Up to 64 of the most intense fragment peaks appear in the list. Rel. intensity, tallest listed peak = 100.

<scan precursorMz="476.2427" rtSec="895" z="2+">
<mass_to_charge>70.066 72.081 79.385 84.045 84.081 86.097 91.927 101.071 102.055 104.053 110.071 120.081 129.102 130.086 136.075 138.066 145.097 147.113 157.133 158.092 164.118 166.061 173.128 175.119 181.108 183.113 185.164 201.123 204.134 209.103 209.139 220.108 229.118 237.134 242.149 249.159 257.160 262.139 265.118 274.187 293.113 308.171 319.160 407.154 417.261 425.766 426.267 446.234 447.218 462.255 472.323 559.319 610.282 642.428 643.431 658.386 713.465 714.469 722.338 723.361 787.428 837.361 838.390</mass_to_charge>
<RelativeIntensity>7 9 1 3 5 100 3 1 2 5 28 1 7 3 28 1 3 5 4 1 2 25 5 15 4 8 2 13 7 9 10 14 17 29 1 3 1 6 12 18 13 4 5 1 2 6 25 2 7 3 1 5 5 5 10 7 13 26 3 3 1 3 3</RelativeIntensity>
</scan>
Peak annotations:
147.113,y1 +K
204.134,y2 +G
319.160,y3 +D
447.218,y5 +GA
610.282,y6 +Y
723.361,y7 +L
838.390,y8 +D
229.118,b2 +ID
129.102,y1-H2O
130.086,y1-NH3
201.123,a2
407.154,int. YGAD
84.081,imm. K-NH3
86.097,imm. L/I
136.075,imm. Y
Interpretation: IDLYGADGK
Confidence in the match: firm
Formula: C42H66N10O15; Monoisotopic mass: 950.4709 Da; Matched intensity: 36%; Bond coverage: 7 of 8; Neutral mass: 950.471 Da; Order taken from the database: G5-A6
Probably co-isolated: VHAGILAIR (2+), giving y1 175.119, b2 237.134, b3 308.171, y4 472.323, y6 642.428, y7 713.465

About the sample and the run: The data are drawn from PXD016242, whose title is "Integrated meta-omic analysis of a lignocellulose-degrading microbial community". Experimental condition: organism: SEM1b microbial consortium (Ruminiclostridium thermocellum, Coprothermobacter proteolyticus, Methanothermobacter thermautotrophicus and others); material: cells from culture; medium: spruce cellulose medium; time: 18 h. Digest: trypsin. For these measurements the instrument was Q Exactive and fragmentation was done by HCD.